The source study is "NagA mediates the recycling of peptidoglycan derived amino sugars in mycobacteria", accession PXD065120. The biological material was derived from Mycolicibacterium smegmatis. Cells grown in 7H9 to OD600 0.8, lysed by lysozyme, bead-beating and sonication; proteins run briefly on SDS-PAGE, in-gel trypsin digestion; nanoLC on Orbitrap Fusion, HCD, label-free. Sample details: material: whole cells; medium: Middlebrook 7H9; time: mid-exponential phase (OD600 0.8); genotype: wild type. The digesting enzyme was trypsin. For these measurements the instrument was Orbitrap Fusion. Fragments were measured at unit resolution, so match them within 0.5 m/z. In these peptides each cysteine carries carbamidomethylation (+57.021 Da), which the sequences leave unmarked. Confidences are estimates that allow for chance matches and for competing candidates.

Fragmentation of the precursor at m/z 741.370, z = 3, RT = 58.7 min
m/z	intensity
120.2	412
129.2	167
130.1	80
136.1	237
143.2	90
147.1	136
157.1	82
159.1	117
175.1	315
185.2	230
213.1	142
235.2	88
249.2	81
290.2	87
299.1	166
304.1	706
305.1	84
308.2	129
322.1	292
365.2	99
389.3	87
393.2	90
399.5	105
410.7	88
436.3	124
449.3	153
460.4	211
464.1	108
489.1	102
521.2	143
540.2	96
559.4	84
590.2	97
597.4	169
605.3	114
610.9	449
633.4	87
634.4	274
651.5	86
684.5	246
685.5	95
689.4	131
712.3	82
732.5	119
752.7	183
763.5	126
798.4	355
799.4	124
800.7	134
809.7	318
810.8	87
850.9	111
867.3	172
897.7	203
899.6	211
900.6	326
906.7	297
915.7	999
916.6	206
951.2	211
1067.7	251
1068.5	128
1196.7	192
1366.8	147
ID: SSFAPDGGHGLEGLVNSHALTR (0.99)
PTMs: none
Monoisotopic mass: 2221.0876 Da
Intensity explained: 55%
Cleavages seen: 14 of 21
Protein: amidase (MSMEG_3505, A0QY21)
Position in protein: 205-226
Annotation:
F immonium: 120.2
a2: 147.1
b2-H2O or y1-H2O: 157.1
y1 or b2: 175.1
b3-H2O: 304.1
b3: 322.1
y3: 389.3
b4: 393.2
y8++: 449.3
y4: 460.4
y15+++: 521.2
y16+++: 540.2
y5: 597.4
b6: 605.3
y18+++: 610.9
y14++: 752.7
y7: 798.4
y7 M+1: 799.4
y16++: 809.7
y17++: 867.3
y18++: 915.7
y19++: 951.2
y10: 1067.7
y10 M+1: 1068.5
y11: 1196.7
y13: 1366.8